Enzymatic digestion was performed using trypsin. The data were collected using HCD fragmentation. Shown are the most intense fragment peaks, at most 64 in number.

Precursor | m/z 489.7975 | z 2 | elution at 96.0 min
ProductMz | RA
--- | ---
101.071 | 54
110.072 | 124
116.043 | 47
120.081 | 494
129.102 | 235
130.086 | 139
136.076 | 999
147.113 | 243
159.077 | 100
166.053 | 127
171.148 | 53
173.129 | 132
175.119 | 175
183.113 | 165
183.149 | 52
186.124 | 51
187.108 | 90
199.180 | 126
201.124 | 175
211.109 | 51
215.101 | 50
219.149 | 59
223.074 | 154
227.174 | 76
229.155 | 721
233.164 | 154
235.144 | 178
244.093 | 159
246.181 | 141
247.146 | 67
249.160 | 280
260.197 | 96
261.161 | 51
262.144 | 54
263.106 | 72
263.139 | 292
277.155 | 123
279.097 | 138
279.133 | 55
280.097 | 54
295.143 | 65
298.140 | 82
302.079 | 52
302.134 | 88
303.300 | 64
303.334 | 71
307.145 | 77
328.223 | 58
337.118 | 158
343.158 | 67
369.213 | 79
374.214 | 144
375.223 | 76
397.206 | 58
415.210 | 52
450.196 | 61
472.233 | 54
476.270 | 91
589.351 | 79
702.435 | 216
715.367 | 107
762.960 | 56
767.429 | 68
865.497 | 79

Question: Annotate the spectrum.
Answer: 136.076 [Imm-Y] | 249.160 [a2] | 147.113 [y1] | 129.102 [y1-H2O] | 702.435 [y6] | 130.086 [y1-NH3] | 277.155 [b2] | 476.270 [y4] | 865.497 [y7] | 589.351 [y5] | 375.223 [y3] | 328.223 [int(LLT)] | 262.144 [y2]

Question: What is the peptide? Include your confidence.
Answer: LYLLTLDK (confidence 0.99)

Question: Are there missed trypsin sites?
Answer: No missed cleavages.

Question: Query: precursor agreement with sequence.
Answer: The mass error is +0.7 ppm, as the calculated m/z is 489.7971.

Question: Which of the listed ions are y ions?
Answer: y1, y2, y3, y4, y5, y6 and y7.

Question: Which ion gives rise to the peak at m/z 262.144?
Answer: Peak at m/z 262.144, assigned y2: the last 2 residues (DK), charge 1+.